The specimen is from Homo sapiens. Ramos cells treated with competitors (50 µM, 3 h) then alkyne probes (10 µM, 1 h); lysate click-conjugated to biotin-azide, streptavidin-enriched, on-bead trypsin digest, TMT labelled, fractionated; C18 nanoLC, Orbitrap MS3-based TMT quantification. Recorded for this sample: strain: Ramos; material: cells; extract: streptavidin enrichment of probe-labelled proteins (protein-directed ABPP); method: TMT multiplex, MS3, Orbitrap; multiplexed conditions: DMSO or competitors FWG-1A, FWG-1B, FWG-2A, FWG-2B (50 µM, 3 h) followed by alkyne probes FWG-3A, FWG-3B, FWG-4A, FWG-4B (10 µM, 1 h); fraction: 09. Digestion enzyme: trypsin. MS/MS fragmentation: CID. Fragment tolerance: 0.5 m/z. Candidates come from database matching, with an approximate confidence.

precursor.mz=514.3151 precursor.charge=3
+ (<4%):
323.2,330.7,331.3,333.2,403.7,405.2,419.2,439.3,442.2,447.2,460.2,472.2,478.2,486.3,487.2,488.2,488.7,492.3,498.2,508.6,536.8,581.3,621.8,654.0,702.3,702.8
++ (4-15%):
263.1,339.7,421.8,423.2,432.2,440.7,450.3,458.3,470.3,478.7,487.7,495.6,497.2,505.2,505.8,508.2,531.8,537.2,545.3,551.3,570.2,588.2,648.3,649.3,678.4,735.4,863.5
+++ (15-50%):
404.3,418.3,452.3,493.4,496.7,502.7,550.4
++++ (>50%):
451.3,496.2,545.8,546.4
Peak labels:
- y1, 451.3
- y2, 550.4
- y4, 735.4
- y5, 863.5
- y5++, 432.2
- y7++, 545.3
- b3, 678.4
- b6++, 496.2
- y1 13C, 452.3
- y2 13C, 551.3
Matches: {"[TMTpro]-M[Oxidation]LLQNAVK[TMTpro]": "99%"}
Modified residues: a TMTpro tag on the N-terminus, oxidation on M1 and a TMTpro tag on K8; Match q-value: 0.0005; Source protein: Sister chromatid cohesion protein DCC1 (DSCC1, Q9BVC3); Protein's organism: Homo sapiens; Stretches of unproven order: N5-A6